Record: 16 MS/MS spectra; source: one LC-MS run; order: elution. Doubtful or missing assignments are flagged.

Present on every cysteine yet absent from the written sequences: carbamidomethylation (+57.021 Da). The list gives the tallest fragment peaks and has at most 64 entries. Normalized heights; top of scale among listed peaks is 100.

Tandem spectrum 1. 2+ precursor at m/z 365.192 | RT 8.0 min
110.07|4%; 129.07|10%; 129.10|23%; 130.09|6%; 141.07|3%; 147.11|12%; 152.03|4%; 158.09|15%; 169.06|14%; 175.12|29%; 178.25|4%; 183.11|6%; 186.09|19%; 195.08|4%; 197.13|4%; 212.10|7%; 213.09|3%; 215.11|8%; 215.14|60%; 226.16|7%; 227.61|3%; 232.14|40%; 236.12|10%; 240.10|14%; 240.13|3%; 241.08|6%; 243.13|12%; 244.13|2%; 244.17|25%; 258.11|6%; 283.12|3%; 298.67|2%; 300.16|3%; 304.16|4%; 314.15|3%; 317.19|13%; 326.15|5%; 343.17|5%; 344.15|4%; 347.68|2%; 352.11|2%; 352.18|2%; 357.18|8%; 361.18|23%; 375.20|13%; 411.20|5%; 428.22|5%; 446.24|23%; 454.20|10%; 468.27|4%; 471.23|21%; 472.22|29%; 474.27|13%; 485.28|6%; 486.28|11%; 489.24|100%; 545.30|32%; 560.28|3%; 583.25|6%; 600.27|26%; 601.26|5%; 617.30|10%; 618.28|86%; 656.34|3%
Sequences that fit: no reliable match

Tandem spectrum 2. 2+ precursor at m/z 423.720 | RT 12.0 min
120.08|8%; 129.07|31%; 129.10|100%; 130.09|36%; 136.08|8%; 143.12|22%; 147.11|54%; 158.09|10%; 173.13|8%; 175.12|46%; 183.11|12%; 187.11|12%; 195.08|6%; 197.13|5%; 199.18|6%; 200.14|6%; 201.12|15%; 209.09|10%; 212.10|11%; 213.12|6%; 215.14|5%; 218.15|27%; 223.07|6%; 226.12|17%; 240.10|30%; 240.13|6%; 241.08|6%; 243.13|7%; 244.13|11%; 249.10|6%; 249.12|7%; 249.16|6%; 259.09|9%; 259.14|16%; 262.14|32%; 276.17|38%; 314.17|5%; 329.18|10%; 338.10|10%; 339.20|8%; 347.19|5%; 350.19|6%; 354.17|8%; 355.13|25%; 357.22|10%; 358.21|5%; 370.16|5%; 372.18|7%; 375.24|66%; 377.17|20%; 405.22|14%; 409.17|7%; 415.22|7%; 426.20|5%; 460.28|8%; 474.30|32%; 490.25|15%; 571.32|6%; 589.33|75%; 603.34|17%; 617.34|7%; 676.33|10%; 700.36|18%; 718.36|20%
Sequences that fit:
- EQDVVTR (fairly high)
Elemental formula: C34H59N11O14
Fragment assignments: 175.12 y1+, 276.17 y2+, 375.24 y3+, 474.30 y4+, 589.33 y5+, 158.09 y1-NH3+, 259.14 y2-NH3+, 358.21 y3-NH3+, 571.32 y5-H2O+, 700.36 y6-NH3+, 350.19 y6-H2O++, 240.10 b2-H2O+, 241.08 b2-NH3+, 355.13 b3-H2O+, 314.17 int(DVV), 415.22 int(DVVT)

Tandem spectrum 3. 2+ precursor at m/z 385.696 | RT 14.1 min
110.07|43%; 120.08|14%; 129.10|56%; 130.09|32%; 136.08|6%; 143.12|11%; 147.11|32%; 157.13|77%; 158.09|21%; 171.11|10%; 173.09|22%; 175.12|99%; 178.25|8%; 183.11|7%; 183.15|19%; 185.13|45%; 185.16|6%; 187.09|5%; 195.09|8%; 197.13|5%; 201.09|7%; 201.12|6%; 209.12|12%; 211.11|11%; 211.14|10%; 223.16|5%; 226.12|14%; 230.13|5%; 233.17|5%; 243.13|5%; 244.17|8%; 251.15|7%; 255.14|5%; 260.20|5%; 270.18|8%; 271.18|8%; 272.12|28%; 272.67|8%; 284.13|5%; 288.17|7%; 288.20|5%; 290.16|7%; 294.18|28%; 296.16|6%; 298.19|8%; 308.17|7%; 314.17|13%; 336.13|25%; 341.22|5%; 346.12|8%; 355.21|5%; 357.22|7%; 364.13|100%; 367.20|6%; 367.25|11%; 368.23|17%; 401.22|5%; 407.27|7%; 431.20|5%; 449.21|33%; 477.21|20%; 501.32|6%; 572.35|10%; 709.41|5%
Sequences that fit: no confident match

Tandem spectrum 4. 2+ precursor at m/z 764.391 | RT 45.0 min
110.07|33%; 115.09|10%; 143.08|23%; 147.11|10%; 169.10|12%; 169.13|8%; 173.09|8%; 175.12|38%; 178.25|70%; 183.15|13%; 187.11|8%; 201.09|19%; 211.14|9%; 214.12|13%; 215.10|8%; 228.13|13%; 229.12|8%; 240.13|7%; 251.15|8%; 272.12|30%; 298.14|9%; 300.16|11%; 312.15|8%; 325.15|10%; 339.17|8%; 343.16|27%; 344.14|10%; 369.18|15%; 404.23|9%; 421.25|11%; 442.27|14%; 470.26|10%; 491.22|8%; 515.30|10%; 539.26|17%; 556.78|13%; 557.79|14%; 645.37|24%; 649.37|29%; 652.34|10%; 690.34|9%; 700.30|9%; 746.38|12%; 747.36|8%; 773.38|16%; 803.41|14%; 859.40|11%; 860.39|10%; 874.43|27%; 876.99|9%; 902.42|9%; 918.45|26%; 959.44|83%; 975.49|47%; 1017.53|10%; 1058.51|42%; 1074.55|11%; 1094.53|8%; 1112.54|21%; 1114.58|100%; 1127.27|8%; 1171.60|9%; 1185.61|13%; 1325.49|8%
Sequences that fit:
- AGVELVGEEETPAAR (high)
Elemental formula: C64H106N18O25
Fragment assignments: 175.12 y1+, 515.30 y5+, 773.38 y7+, 902.42 y8+, 959.44 y9+, 1058.51 y10+, 1171.60 y11+, 228.13 b3+, 470.26 b5+, 339.17 b4-H2O+, 442.27 a5+, 240.13 int(PAA)
Likely co-fragmented peptide: AATTGHLVLTTLHTNDAAGAVTR (3+, m/z 764.40): 143.08 b2+, 539.26 b6+, 645.37 y7+, 652.34 b7+, 975.49 y10+, 1112.54 y11+

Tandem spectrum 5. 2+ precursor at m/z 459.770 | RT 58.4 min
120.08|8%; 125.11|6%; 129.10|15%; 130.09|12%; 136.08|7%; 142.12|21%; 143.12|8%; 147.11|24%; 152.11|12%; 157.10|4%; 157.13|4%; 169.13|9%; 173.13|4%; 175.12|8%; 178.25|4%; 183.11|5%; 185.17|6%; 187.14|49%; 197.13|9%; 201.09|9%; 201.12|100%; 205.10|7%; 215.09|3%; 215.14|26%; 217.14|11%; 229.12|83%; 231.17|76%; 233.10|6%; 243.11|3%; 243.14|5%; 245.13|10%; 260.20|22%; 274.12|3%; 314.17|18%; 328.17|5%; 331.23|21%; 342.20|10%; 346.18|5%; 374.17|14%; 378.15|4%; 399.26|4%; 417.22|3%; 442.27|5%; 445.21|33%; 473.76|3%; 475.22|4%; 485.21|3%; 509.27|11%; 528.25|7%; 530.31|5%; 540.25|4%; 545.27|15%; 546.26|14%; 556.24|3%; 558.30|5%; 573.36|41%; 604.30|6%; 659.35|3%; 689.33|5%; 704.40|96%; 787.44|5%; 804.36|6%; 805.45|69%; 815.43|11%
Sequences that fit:
- LTMLEAIK (fairly high)
Elemental formula: C41H75N9O12S
Fragment assignments: 147.11 y1+, 260.20 y2+, 331.23 y3+, 573.36 y5+, 704.40 y6+, 805.45 y7+, 215.14 b2+, 346.18 b3+, 659.35 b6+, 129.10 y1-H2O+, 130.09 y1-NH3+, 787.44 y7-H2O+, 197.13 b2-H2O+, 328.17 b3-H2O+, 187.14 a2+, 314.17 int(LEA), 374.17 int(MLE), 445.21 int(MLEA), 475.22 int(TMLE)

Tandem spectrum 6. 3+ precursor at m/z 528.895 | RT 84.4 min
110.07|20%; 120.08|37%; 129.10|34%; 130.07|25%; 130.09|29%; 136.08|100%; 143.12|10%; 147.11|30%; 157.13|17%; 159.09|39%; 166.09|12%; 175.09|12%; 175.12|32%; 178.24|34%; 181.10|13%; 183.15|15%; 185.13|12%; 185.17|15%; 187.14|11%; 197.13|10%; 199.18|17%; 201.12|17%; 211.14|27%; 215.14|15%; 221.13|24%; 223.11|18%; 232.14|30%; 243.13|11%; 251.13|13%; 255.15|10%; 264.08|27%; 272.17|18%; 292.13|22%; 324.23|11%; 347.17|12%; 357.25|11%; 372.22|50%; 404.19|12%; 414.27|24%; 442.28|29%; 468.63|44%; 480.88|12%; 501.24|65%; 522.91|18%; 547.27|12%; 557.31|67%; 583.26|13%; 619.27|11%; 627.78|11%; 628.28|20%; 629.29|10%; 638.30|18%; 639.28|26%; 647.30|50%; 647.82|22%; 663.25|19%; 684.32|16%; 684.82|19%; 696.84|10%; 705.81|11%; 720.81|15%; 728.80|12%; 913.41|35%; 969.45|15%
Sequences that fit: no peptide assigned

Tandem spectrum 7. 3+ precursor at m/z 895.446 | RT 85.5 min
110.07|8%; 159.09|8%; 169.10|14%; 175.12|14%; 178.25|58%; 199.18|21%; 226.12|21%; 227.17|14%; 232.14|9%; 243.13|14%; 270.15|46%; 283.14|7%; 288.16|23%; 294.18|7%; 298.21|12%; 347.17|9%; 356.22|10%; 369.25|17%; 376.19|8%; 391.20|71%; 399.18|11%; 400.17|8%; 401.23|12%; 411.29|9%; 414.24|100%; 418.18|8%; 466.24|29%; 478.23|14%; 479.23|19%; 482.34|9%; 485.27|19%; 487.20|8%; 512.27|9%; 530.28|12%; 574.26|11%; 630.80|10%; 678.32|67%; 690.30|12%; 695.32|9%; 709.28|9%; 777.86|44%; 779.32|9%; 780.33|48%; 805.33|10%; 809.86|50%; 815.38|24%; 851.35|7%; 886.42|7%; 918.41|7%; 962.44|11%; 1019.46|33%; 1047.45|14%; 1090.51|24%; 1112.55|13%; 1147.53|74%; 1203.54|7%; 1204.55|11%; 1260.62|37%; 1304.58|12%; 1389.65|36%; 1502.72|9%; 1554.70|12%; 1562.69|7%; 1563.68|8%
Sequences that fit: unidentified

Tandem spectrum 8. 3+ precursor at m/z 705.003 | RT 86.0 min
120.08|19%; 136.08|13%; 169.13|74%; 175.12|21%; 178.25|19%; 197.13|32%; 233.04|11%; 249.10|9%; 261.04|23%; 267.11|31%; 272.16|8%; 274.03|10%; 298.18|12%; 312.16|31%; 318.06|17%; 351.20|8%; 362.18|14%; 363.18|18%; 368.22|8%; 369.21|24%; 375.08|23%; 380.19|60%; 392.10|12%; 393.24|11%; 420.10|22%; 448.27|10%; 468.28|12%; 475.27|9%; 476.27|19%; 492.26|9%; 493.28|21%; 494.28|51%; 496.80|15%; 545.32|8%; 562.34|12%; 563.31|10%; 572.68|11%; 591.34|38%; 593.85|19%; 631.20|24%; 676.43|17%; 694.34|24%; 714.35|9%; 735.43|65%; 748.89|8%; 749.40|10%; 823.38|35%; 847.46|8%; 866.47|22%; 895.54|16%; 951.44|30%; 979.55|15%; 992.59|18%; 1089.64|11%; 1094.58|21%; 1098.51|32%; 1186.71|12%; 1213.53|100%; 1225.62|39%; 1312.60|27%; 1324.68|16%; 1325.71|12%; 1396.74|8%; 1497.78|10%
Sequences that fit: no confident match

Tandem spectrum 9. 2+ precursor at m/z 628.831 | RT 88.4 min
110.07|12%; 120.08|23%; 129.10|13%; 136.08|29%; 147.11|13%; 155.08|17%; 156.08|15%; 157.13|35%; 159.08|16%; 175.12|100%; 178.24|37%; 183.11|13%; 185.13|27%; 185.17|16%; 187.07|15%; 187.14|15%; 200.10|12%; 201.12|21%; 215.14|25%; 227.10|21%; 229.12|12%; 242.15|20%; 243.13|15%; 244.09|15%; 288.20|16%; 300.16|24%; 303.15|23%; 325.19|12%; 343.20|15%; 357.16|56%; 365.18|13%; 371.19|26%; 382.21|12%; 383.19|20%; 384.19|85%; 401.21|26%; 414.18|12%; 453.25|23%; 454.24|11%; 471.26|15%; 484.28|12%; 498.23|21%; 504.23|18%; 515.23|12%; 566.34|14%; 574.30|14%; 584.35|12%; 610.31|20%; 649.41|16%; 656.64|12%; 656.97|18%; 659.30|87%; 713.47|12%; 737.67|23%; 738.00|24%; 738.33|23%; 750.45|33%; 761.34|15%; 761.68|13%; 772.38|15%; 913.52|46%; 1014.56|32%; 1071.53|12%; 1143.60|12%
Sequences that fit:
- DDIYTYVVLR (fairly high)
Elemental formula: C58H89N13O18
Fragment assignments: 175.12 y1+, 288.20 y2+, 649.41 y5+, 750.45 y6+, 913.52 y7+, 136.08 Y immonium

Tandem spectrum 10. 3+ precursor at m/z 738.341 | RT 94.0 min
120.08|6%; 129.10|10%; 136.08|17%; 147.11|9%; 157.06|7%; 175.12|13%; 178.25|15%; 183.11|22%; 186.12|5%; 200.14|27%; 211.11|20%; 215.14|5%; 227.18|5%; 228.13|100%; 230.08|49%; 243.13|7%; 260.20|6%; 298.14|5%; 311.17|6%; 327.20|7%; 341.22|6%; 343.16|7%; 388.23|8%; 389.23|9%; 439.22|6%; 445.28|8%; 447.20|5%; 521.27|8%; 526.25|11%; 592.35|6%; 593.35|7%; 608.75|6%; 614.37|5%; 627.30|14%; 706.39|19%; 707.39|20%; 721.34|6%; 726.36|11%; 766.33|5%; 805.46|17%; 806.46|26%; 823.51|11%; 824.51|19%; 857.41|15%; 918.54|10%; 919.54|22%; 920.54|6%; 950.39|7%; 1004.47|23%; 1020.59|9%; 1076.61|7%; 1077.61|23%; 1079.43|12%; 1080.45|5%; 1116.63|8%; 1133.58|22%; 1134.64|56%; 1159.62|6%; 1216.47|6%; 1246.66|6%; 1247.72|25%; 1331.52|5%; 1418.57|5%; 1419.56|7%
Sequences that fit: unidentified
Part of the spectrum fits: LNLGGTLVNFNALK (2+, m/z 737.43): 147.11 y1+, 228.13 b2+, 260.20 y2+, 341.22 b3+, 445.28 y4+, 592.35 y5+, 706.39 y6+, 805.46 y7+, 918.54 y8+, 1076.61 y10+

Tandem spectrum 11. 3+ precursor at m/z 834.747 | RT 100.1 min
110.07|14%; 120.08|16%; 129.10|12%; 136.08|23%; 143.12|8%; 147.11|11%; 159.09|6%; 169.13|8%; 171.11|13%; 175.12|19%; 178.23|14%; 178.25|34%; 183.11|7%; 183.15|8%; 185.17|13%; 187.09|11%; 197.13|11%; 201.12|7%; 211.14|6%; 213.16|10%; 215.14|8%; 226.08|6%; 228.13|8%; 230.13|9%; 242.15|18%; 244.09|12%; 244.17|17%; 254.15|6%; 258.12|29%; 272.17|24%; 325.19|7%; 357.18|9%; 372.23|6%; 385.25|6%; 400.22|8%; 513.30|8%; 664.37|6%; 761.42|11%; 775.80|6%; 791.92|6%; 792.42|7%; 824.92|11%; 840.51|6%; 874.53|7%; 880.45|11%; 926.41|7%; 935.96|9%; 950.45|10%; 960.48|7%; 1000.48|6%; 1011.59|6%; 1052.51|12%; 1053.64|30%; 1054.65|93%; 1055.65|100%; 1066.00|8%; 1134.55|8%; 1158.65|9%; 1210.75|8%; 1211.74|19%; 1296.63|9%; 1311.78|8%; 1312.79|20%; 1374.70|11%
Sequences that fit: unidentified

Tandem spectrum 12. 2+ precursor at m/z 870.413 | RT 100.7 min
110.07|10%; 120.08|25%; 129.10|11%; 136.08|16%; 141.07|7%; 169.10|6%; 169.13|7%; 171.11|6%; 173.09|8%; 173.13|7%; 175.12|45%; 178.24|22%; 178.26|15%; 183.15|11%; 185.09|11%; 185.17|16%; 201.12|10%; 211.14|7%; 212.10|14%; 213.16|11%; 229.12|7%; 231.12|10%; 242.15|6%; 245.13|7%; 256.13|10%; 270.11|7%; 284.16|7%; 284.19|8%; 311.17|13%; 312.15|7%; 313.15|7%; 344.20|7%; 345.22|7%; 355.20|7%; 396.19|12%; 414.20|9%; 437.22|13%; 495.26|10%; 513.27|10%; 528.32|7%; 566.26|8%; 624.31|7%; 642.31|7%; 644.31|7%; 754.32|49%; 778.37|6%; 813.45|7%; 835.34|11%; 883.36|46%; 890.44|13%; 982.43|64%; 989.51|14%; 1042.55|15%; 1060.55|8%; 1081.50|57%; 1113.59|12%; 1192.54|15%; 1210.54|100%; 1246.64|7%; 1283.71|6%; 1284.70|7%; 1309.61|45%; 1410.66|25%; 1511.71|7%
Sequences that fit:
- TGFSTDAAVLEELACR (very low)
Fragment assignments: 175.12 y1+, 890.44 y7+, 989.51 y8+, 495.26 y8++, 1060.55 y9+, 141.07 b2-H2O+, 120.08 F immonium
Likely co-fragmented peptide: GTATTVEVVEGMEFDR (2+, m/z 870.91): 437.22 y3+, 566.26 y4+, 754.32 y6+, 883.36 y7+, 982.43 y8+, 1081.50 y9+, 1210.54 y10+, 1309.61 y11+, 1410.66 y12+, 1511.71 y13+

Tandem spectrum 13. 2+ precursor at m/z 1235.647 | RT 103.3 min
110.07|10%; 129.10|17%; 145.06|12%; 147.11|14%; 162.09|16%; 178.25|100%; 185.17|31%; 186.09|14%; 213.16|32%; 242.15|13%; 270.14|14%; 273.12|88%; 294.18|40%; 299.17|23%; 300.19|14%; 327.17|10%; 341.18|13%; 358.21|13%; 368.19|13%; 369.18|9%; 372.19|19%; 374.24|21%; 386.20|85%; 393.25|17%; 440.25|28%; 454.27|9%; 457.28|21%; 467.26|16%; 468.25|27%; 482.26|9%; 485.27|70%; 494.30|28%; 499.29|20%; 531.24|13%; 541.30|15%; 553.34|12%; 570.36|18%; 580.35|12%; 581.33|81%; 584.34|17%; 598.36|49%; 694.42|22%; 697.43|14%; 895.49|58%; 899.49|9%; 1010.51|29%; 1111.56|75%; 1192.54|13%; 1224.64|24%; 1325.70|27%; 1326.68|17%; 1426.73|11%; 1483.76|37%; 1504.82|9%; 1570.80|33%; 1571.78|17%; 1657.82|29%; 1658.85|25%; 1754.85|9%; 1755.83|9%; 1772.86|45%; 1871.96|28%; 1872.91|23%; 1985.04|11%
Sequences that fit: unassigned
Part of the spectrum fits: LVSGQLVDSSGTTITDSNISTVFK (2+, m/z 1235.13): 147.11 y1+, 213.16 b2+, 294.18 y2+, 300.19 b3+, 393.25 y3+, 485.27 b5+, 494.30 y4+, 581.33 y5+, 598.36 b6+, 697.43 b7+, 895.49 y8+, 899.49 b9+, 1010.51 y9+, 1111.56 y10+, 1224.64 y11+, 1483.76 y14+, 1570.80 y15+, 1657.82 y16+, 1772.86 y17+

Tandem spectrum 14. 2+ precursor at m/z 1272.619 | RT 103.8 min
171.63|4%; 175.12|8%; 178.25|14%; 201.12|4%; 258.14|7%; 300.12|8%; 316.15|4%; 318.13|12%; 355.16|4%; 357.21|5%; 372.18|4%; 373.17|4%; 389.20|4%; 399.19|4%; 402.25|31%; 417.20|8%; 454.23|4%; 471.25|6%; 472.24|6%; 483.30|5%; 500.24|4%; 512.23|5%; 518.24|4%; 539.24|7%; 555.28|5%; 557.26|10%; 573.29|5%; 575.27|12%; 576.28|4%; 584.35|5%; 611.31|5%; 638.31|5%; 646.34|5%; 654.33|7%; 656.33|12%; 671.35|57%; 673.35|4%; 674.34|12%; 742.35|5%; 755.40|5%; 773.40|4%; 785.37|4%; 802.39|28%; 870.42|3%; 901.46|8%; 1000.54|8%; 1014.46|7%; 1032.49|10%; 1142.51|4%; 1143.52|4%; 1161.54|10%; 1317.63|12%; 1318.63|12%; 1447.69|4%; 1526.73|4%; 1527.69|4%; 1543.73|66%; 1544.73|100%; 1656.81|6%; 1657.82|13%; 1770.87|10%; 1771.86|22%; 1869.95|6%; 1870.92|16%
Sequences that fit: no reliable match
Part of the spectrum fits: TTDVTGVVNLPEGVEMVMPGDNIR (2+, m/z 1272.13): 175.12 y1+, 318.13 b3+, 402.25 y3+, 417.20 b4+, 518.24 b5+, 575.27 b6+, 671.35 y6+, 674.34 b7+, 773.40 b8+, 802.39 y7+, 901.46 y8+, 1000.54 b10+, 1032.49 y9+, 1161.54 y10+, 1317.63 y12+, 1543.73 y14+, 1656.81 y15+

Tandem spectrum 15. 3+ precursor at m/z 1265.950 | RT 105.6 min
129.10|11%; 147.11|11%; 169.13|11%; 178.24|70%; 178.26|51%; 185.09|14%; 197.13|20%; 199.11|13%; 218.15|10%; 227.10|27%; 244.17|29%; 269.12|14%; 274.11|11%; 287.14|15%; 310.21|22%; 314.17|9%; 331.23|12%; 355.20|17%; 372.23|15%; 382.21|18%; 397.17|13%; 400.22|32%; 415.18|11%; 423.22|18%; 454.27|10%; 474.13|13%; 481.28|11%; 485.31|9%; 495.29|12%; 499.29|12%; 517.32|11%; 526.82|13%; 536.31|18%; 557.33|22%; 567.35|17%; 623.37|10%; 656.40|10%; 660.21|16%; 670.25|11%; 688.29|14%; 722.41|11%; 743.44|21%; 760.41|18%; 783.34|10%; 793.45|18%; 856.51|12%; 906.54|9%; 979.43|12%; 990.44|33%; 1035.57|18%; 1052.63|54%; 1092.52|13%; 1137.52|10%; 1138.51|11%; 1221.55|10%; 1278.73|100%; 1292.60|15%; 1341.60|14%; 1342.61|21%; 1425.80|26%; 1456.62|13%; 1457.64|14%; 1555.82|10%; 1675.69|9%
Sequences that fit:
- ETTTGDTLCDEQHPIVLEAMEFPEPVISVAIEPK (fairly high)
Elemental formula: C166H263N39O58S2
Fragment assignments: 147.11 y1+, 244.17 y2+, 557.33 y5+, 656.40 y6+, 743.44 y7+, 856.51 y8+, 1052.63 y10+, 526.82 y10++, 1278.73 y12+, 1425.80 y13+, 129.10 y1-H2O+, 355.20 y3-H2O+, 415.18 b4-H2O+, 688.29 b7-H2O+, 274.11 int(TGD), 310.21 int(PIV), 314.17 int(LEA), 423.22 int(PEPV), 536.31 int(PEPVI), 567.35 int(PVISVA)

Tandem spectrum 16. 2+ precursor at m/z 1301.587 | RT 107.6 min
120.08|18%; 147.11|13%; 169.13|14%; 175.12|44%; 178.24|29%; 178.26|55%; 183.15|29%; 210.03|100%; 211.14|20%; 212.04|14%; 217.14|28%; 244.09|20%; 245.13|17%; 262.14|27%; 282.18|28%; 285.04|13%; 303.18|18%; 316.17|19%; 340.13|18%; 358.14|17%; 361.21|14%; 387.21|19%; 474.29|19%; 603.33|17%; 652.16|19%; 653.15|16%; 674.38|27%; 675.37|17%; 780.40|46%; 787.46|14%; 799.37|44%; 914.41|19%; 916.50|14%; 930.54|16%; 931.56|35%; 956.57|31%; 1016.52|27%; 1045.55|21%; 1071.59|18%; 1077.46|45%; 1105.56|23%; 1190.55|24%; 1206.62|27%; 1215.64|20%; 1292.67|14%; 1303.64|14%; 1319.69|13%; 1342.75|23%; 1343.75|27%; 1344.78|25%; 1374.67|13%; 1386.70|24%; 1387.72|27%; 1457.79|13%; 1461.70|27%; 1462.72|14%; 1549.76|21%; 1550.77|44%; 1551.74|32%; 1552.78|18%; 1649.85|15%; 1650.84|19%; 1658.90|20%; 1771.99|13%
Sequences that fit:
- ESFSAFDNGWSALIYDGQEFYR (fairly high)
Elemental formula: C120H160N28O38
Fragment assignments: 175.12 y1+, 799.37 y6+, 1077.46 y8+, 1190.55 y9+, 1303.64 y10+, 1374.67 y11+, 1461.70 y12+, 120.08 F immonium

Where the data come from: Source organism: Moorella thermoacetica ATCC 39073. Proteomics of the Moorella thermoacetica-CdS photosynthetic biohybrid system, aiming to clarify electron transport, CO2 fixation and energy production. Sample conditions: strain: ATCC 39073. Proteins were cut into peptides with trypsin. Precursors were fragmented using HCD; instrument: Orbitrap Fusion Lumos.